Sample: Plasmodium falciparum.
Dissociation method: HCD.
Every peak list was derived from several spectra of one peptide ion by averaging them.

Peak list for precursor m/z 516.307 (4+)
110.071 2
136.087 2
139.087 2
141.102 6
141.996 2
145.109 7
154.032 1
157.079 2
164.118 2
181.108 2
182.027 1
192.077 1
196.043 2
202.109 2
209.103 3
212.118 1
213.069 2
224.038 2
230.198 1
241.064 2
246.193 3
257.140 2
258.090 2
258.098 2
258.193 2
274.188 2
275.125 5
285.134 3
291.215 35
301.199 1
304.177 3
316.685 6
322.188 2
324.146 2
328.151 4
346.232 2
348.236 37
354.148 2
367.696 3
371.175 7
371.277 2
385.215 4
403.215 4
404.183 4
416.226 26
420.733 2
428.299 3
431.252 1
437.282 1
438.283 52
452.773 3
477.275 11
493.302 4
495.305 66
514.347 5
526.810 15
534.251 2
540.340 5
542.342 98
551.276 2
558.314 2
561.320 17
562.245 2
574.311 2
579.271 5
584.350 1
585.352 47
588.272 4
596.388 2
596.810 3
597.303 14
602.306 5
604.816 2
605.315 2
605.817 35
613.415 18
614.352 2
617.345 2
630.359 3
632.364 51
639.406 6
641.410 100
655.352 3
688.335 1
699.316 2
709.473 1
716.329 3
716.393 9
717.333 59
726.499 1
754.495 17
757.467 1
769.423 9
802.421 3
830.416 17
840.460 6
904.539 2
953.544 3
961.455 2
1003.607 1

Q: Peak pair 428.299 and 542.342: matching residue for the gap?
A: The spacing of 114.043 matches asparagine (N), whose residue mass is 114.043.

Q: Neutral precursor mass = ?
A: Neutral mass: 2061.199 Da; formula: (m/z − 1.00728) × 4.

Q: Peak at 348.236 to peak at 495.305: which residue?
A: The gap amounts to 147.069; the matching residue is phenylalanine (F) at residue mass 147.068.

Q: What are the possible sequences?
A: [+144.1021]-LLGNVLVT[+79.9663]VLAIHFGK[+144.1021]
Conf.: 99%

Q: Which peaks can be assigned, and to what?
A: 110.071 Imm-H, 145.109 intact tag, 230.198 a1, 257.140 int HF-CO, 258.193 b1, 274.188 y1-NH3, 285.134 int HF, 291.215 y1, 316.685 y4^2, 322.188 int AIH, 348.236 y2, 371.277 b2, 428.299 b3, 495.305 y3, 514.347 a4, 542.342 b4, 596.810 y9-NH3^2, 613.415 a5, 614.352 y4-H2O, 632.364 y4, 641.410 b5, 726.499 a6, 754.495 b6

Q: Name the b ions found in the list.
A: b1, b2, b3, b4, b5 and b6.

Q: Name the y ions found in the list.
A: y1, y2, y3 and y4.